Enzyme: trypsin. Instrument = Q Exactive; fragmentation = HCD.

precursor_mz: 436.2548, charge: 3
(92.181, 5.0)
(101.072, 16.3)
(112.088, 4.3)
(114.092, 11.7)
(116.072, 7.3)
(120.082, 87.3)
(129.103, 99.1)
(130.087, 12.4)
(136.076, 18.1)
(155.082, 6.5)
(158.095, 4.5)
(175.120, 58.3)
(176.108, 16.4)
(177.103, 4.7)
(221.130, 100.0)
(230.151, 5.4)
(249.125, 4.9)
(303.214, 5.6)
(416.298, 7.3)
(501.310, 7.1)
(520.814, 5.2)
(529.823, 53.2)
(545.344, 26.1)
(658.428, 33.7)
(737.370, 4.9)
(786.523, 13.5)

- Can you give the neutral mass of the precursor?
  Result 1305.743 Da; calc: (m/z − 1.00728) × 3.

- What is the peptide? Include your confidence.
  1. TFGGGTKLEIKR | 99%

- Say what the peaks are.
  {"a2": 221.130, "imm F": 120.082, "y1": 175.120, "y10++": 529.823, "y5": 658.428, "y4": 545.344, "y6": 786.523, "y3": 416.298, "y9++": 501.310, "y2": 303.214, "internal-TK": 230.151, "y10-H2O++": 520.814, "b2": 249.125, "y1-NH3": 158.095, "imm R-NH3": 112.088}